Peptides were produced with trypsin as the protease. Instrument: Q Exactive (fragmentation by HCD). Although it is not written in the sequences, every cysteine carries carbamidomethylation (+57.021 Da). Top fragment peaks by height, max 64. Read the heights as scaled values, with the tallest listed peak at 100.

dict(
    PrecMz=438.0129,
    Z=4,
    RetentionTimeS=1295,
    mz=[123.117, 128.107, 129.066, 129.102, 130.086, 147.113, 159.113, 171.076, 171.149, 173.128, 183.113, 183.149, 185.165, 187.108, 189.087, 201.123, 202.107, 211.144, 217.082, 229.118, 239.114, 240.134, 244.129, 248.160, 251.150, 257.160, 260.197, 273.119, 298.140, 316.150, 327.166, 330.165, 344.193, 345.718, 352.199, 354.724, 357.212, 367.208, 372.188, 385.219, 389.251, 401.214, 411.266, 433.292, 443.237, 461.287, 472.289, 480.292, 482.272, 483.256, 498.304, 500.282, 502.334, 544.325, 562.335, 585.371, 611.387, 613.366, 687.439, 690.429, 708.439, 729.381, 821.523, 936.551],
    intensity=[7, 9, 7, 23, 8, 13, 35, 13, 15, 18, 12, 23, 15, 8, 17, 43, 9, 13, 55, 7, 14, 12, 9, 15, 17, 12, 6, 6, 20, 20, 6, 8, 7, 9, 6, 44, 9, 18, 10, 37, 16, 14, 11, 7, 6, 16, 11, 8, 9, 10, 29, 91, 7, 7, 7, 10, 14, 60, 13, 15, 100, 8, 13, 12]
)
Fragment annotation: 147.11 y1 +K | 248.16 y2 +T | 385.22 y3 +H | 498.30 y4 +L | 611.39 y5 +I | 708.44 y6 +P | 354.72 y6^2 | 821.52 y7 +L | 411.27 y7^2 | 936.55 y8 +D | 257.16 b2 +KQ | 344.19 b3 +S | 401.21 b4 +G | 500.28 b5 +V | 613.37 b6 +I | 129.10 y1-H2O | 130.09 y1-NH3 | 367.21 y3-H2O | 480.29 y4-H2O | 690.43 y6-H2O | 345.72 y6-H2O^2 | 240.13 b2-NH3 | 327.17 b3-NH3 | 482.27 b5-H2O | 483.26 b5-NH3 | 472.29 a5 | 585.37 a6 | 173.13 VT-CO internal | 183.11 VT-H2O internal | 183.15 LP-CO internal | 189.09 TD-CO internal | 201.12 VT internal | 211.14 LP internal | 217.08 TD internal | 229.12 DL internal | 239.11 HT internal | 244.13 SGV internal | 251.15 LH internal | 273.12 QSG internal | 298.14 VTD-H2O internal | 316.15 VTD internal | 330.17 TDL internal | 352.20 LHT internal | 357.21 SGVI internal | 372.19 QSGV internal | 461.29 PILH internal | 562.34 PILHT internal
ID: KQSGVIVTDLPILHTK - confident
Theoretical neutral mass: 1748.0196 Da | Precursor mass error: +1.6 ppm | Cleavages seen: 13 of 15 | Neutral mass: 1748.022 Da